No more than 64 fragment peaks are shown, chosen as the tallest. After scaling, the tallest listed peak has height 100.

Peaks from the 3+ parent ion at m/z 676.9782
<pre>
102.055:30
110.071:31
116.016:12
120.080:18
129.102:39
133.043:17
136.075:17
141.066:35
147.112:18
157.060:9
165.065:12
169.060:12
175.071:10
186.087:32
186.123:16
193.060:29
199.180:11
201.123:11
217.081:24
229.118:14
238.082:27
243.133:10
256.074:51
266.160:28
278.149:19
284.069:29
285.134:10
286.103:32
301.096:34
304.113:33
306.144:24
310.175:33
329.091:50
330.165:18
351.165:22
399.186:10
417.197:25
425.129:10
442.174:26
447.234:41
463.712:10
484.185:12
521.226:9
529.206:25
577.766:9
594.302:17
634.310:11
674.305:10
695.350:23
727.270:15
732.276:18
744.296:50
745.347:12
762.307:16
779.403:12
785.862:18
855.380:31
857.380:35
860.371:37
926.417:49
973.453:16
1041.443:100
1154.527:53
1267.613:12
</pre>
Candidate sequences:
1) [+57.0215]-QC[+57.0215]LSSELLDAC[+57.0215]TFHKY (prob. 0.65)
Precursor neutral mass: 2027.913 Da
Identified fragments: 310.175: y2+ +KY, 447.234: y3+ +H, 594.302: y4+ +F, 695.350: y5+ +T, 855.380: y6+ +C[+57.0215], 926.417: y7+ +A, 463.712: y7++, 1041.443: y8+ +D, 521.226: y8++, 1154.527: y9+ +L, 577.766: y9++, 1267.613: y10+ +L, 634.310: y10++, 785.862: y13++ +SSE, 186.087: b1+ +[+57.0215]-Q, 762.307: b6+, 860.371: b14++, 329.091: b2-NH3+, 442.174: b3-NH3+, 529.206: b4-NH3+, 744.296: b6-H2O+, 857.380: b7-H2O+, 157.060: internal-SS-H2O, 175.071: internal-SS, 201.123: internal-LS, 217.081: internal-SE, 229.118: internal-LD, 243.133: internal-EL, 266.160: internal-HK, 285.134: internal-FH, 286.103: internal-SSE-H2O, 304.113: internal-SSE, 330.165: internal-SEL, 417.197: internal-LSSE, 102.055: immonium E, 110.071: immonium H, 120.080: immonium F, 133.043: immonium C(cam), 136.075: immonium Y

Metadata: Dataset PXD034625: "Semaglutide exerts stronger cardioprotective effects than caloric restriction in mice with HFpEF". Biological source: Mus musculus. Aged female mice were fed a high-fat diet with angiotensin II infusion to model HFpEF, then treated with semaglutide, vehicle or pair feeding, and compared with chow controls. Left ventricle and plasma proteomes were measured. Conditions of this sample: material: blood plasma. Proteolysis: trypsin. The method of fragmentation was HCD.